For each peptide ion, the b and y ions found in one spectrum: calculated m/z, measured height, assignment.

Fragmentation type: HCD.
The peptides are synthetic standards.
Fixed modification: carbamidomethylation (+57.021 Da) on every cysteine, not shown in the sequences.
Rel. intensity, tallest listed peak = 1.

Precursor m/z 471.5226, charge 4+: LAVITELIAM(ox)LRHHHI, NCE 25
- 132.102[0.03] = y1
- 185.128[0.13] = b2
- 269.161[0.11] = y2
- 284.197[0.14] = b3
- 344.184[0.03] = y8^3
- 381.878[0.13] = y9^3
- 397.281[0.07] = b4
- 406.220[0.03] = y3
- 406.736[0.02] = y6^2
- 419.573[0.09] = y10^3
- 480.253[0.06] = y7^2
- 496.270[0.11] = y12^3
- 498.329[0.10] = b5
- 515.772[0.86] = y8^2
- 533.964[0.02] = y13^3
- 543.279[0.02] = y4
- 572.314[1.00] = y9^2
- 627.371[0.18] = b6
- 628.856[0.50] = y10^2
- 693.377[0.18] = y11^2
- 740.455[0.05] = b7
- 743.901[0.35] = y12^2
- 800.443[0.08] = y13^2

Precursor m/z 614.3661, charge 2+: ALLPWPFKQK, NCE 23
- 147.113[0.07] = y1
- 185.128[0.40] = b2
- 275.171[0.03] = y2
- 298.213[0.23] = b3
- 395.265[0.03] = b4
- 465.763[0.84] = y7^2
- 522.305[0.50] = y8^2
- 647.388[0.25] = y5
- 833.467[0.06] = y6
- 930.520[1.00] = y7
- 1043.604[0.07] = y8
- 1081.619[0.05] = b9

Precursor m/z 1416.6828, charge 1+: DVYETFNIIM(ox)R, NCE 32
- 175.119[0.78] = y1
- 378.166[0.14] = b3
- 507.209[0.29] = b4
- 608.256[0.39] = b5
- 755.325[0.27] = b6
- 869.368[0.49] = b7
- 910.482[0.12] = y7
- 982.452[1.00] = b8
- 1095.536[0.14] = b9
- 1301.656[0.17] = y10

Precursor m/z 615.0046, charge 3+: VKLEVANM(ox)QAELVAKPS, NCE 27
- 106.050[0.04] = y1
- 203.103[1.00] = y2
- 228.171[0.15] = b2
- 251.155[0.03] = y5^2
- 307.697[0.05] = y6^2
- 331.198[0.25] = y3
- 341.255[0.05] = b3
- 377.727[0.03] = b7^2
- 402.235[0.38] = y4
- 407.737[0.01] = y8^2
- 451.244[0.21] = b8^2
- 470.297[0.16] = b4
- 501.303[0.41] = y5
- 515.273[0.16] = b9^2
- 545.284[0.06] = y10^2
- 550.792[0.22] = b10^2
- 569.366[0.20] = b5
- 602.306[0.04] = y11^2
- 614.387[0.56] = y6
- 637.824[0.02] = y12^2
- 640.403[0.11] = b6
- 671.855[0.09] = b12^2
- 687.358[0.02] = y13^2
- 721.390[0.02] = b13^2
- 743.430[0.44] = y7
- 754.446[0.10] = b7
- 756.908[0.03] = b14^2
- 808.422[0.02] = y15^2
- 814.467[0.23] = y8
- 872.469[0.04] = y16^2
- 901.481[0.09] = b8
- 942.525[0.06] = y9
- 1029.540[0.06] = b9
- 1100.577[0.06] = b10
- 1229.620[0.06] = b11
- 1342.703[0.03] = b12
- 1441.772[0.02] = b13
- 1512.809[0.02] = b14

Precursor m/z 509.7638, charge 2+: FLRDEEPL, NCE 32
- 132.102[0.07] = y1
- 229.155[0.77] = y2
- 261.160[0.02] = b2
- 331.169[0.02] = b5^2
- 395.690[0.03] = b6^2
- 417.261[0.03] = b3
- 444.217[0.05] = b7^2
- 532.288[0.05] = b4
- 661.330[0.22] = b5
- 758.368[0.06] = y6
- 790.373[1.00] = b6
- 871.452[0.02] = y7
- 887.426[0.02] = b7

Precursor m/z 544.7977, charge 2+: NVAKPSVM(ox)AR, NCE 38
- 175.119[0.07] = y1
- 214.119[0.59] = b2
- 246.156[0.01] = y2
- 285.156[0.22] = b3
- 338.676[0.13] = y6^2
- 402.723[0.07] = y7^2
- 438.242[0.03] = y8^2
- 492.260[0.01] = y4
- 579.292[0.06] = y5
- 676.345[1.00] = y6
- 804.440[0.12] = y7
- 875.477[0.22] = y8

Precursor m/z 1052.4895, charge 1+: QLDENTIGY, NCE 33
- 182.081[0.12] = y1
- 239.103[0.21] = y2
- 242.150[1.00] = b2
- 352.187[0.17] = y3
- 357.177[0.92] = b3
- 453.234[0.08] = y4
- 486.219[0.79] = b4
- 600.262[0.42] = b5
- 701.310[0.67] = b6
- 814.394[0.17] = b7
- 871.416[0.12] = b8

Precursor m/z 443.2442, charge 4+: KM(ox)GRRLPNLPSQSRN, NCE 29
- 133.061[0.09] = y1
- 252.630[0.02] = y4^2
- 289.162[0.04] = y2
- 323.852[0.12] = b8^3
- 344.672[0.37] = y6^2
- 361.547[0.30] = b9^3
- 376.194[0.59] = y3
- 393.897[0.16] = b10^3
- 422.908[0.13] = b11^3
- 465.594[0.02] = b12^3
- 485.274[0.67] = b8^2
- 504.252[0.46] = y4
- 506.762[0.05] = y9^2
- 541.816[1.00] = b9^2
- 546.639[0.01] = b14^3
- 591.284[0.49] = y5
- 633.859[0.17] = b11^2
- 688.337[0.27] = y6
- 697.888[0.01] = b12^2

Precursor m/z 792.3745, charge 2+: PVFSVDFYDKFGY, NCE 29
- 182.081[0.31] = y1
- 197.128[1.00] = b2
- 239.103[0.35] = y2
- 344.197[0.39] = b3
- 386.171[0.30] = y3
- 431.229[0.52] = b4
- 514.266[0.38] = y4
- 530.297[0.16] = b5
- 577.264[0.01] = y9^2
- 599.793[0.02] = b10^2
- 629.293[0.36] = y5
- 645.324[0.27] = b6
- 673.327[0.17] = b11^2
- 694.314[0.07] = y11^2
- 701.838[0.14] = b12^2
- 939.425[0.28] = y7
- 955.456[0.07] = b8
- 1054.452[0.47] = y8
- 1070.483[0.20] = b9
- 1153.520[0.18] = y9
- 1198.578[0.11] = b10
- 1240.552[0.48] = y10
- 1345.646[0.04] = b11
- 1387.620[0.38] = y11
- 1402.668[0.03] = b12

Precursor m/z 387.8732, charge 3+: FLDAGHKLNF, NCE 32
- 166.086[1.00] = y1
- 261.160[0.12] = b2
- 280.129[0.20] = y2
- 329.687[0.16] = y5^2
- 358.198[0.29] = y6^2
- 385.203[0.13] = b7^2
- 393.716[0.22] = y7^2
- 451.230[0.27] = y8^2
- 507.772[0.10] = y9^2
- 521.308[0.43] = y4
- 658.367[0.22] = y5
- 715.389[0.27] = y6
- 769.399[0.15] = b7
- 786.426[0.14] = y7
- 901.453[0.18] = y8

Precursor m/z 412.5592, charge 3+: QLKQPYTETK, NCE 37
- 147.113[0.37] = y1
- 242.150[0.03] = b2
- 248.160[1.00] = y2
- 369.687[0.05] = y6^2
- 370.245[0.18] = b3
- 377.203[0.12] = y3
- 478.251[0.58] = y4
- 498.303[0.08] = b4
- 641.314[0.19] = y5
- 738.367[0.14] = y6

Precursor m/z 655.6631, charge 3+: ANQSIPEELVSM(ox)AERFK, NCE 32
- 147.113[0.02] = y1
- 186.087[0.14] = b2
- 294.181[0.02] = y2
- 314.146[0.06] = b3
- 401.178[0.05] = b4
- 442.718[0.02] = y7^2
- 450.282[0.03] = y3
- 548.795[0.01] = y9^2
- 579.325[0.02] = y4
- 613.316[0.04] = y10^2
- 650.362[0.04] = y5
- 677.837[0.02] = y11^2
- 726.364[1.00] = y12^2
- 782.906[0.14] = y13^2
- 797.397[0.02] = y6
- 826.422[0.18] = y14^2
- 884.429[0.10] = y7
- 890.451[0.05] = y15^2
- 983.498[0.05] = y8
- 1096.582[0.02] = y9
- 1225.625[0.02] = y10
- 1451.720[0.03] = y12

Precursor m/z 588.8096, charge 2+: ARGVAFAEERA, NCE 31
- 228.146[0.05] = b2
- 246.156[0.11] = y2
- 375.199[0.32] = y3
- 544.286[0.16] = b10^2
- 553.291[1.00] = y10^2
- 575.278[0.05] = y5
- 602.341[0.05] = b6
- 673.378[0.05] = b7
- 722.347[0.05] = y6
- 793.384[0.11] = y7
- 802.421[0.32] = b8
- 931.463[0.11] = b9
- 949.474[0.16] = y9